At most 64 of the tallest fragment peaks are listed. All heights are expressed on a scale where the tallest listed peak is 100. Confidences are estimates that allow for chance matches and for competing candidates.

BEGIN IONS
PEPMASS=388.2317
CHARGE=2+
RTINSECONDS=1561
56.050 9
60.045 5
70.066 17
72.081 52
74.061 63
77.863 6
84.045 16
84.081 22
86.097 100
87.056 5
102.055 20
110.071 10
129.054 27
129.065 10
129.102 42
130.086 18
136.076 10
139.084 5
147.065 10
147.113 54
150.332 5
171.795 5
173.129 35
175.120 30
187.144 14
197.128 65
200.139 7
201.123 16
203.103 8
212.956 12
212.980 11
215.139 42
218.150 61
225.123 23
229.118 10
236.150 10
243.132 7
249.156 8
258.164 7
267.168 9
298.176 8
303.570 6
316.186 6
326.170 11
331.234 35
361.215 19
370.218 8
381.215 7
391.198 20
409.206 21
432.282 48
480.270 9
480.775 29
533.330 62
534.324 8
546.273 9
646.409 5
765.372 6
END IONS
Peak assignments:
mz,ion
147.11,y1 +K
218.15,y2 +A
331.23,y3 +L
432.28,y4 +T
533.33,y5 +T
267.17,y5^2
646.41,y6 +L
243.13,b2 +EL
129.10,y1-H2O
130.09,y1-NH3
200.14,y2-H2O
201.12,y2-NH3
258.16,y5-H2O^2
225.12,b2-H2O
326.17,b3-H2O
102.06,a1
215.14,a2
316.19,a3
203.10,internal-TT
74.06,Imm-T
84.05,Imm-E-H2O
84.08,Imm-K-NH3
86.10,Imm-L/I
Best hit: ELTTLAK
Reliability: secure
Modified residues: none | Molecular formula: C34H62N8O12 | Matched intensity: 57% | Cleavages seen: 6 of 6 | From protein: Uridine 5'-monophosphate synthase (UMPS, P31754) | Protein positions: 297-303 | Precursor neutral mass: 774.449 Da | Stretches of unproven order: none

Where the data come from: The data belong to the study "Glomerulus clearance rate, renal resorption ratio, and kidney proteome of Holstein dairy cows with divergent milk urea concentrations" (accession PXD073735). Origin (species): Bos taurus. Sample conditions: strain: German Holstein; material: kidney cortex and medulla; medium: total mixed ration, 15% crude protein. The peptides come from proteins digested with trypsin. What were the spectra measured on? Q Exactive HF.